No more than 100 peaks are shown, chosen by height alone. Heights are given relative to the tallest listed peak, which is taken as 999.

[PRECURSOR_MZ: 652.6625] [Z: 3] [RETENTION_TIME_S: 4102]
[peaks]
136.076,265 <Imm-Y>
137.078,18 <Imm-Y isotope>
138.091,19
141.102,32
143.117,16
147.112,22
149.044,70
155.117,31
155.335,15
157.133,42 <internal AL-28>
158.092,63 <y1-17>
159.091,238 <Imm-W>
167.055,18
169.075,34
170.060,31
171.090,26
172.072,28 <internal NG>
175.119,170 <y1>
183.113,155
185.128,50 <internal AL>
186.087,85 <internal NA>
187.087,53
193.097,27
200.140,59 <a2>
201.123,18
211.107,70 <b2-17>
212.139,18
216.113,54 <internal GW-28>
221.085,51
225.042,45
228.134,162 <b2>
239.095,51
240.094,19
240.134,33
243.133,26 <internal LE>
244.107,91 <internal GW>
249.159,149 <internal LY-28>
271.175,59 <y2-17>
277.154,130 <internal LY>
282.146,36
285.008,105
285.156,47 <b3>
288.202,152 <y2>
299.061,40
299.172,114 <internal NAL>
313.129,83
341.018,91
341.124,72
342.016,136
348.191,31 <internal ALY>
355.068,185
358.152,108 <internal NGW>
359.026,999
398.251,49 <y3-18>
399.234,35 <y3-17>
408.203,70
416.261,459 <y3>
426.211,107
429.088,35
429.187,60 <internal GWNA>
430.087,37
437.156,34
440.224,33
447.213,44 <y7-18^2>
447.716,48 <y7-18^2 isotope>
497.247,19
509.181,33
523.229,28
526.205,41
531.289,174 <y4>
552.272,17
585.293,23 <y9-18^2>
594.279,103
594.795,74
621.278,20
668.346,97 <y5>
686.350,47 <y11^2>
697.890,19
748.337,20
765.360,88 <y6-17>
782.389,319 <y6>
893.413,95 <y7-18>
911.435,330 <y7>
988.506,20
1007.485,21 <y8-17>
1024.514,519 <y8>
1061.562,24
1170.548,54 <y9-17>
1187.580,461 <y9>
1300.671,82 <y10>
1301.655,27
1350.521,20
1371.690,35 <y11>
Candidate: INGWNALYLENHDQIR
Est. probability: 99%
PTMs: none
Precursor error: +0.4 ppm
Explained intensity: 61%
Bond coverage: 13 of 15
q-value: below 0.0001
Neutral mass: 1954.966 Da

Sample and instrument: Biological source: Priestia megaterium NBRC 15308 = ATCC 14581. Conditions of this sample: strain: NBRC 15308 (ATCC 14581). The sample was digested using trypsin. Instrument of acquisition: Q Exactive.